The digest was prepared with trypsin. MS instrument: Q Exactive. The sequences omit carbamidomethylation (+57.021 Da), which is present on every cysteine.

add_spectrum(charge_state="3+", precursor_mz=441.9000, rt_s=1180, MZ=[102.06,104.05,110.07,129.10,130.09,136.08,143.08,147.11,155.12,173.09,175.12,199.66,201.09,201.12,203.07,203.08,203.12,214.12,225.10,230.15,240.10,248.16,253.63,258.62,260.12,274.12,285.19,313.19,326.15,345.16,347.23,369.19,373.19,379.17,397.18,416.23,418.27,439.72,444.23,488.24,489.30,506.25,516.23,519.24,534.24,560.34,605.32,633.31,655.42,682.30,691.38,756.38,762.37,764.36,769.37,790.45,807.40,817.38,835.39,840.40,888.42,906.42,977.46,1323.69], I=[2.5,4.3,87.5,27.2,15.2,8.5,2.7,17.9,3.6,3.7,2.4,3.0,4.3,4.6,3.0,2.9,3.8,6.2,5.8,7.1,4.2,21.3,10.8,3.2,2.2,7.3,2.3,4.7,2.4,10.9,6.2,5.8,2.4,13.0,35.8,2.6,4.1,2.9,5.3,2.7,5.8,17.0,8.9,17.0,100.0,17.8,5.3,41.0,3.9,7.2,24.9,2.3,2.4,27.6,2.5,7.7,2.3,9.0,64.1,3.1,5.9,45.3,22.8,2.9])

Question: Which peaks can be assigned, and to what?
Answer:
imm M	104.05
imm H	110.07
y1-H2O	129.10
y1-NH3	130.09
int. AA	143.08
y1	147.11
int. TA	173.09
y4-NH3^2	201.12
int. MA	203.08
int. AAA	214.12
b2	225.10
y2-H2O	230.15
y2	248.16
b5-H2O^2	258.62
int. STA	260.12
int. MAA	274.12
int. AAAV	313.19
b3	326.15
int. MAAA	345.16
y3	347.23
a4	369.19
int. VMAA	373.19
b4-H2O	379.17
b4	397.18
y4	418.27
y5	489.30
a5	506.25
b5-H2O	516.23
b5	534.24
y6	560.34
a6	605.32
b6	633.31
y7	691.38
b7	764.36
y8	790.45
a8	807.40
b8-H2O	817.38
b8	835.39
b9-H2O	888.42
b9	906.42
b10	977.46
prec	1323.69

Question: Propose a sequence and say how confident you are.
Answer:
- HSTAHVMAAAVTK, probability 99%

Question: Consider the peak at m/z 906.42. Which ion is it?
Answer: Peak at m/z 906.42, assigned b9: the first 9 residues (HSTAHVMAA), charge 1+.

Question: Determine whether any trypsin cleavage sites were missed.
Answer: No, none.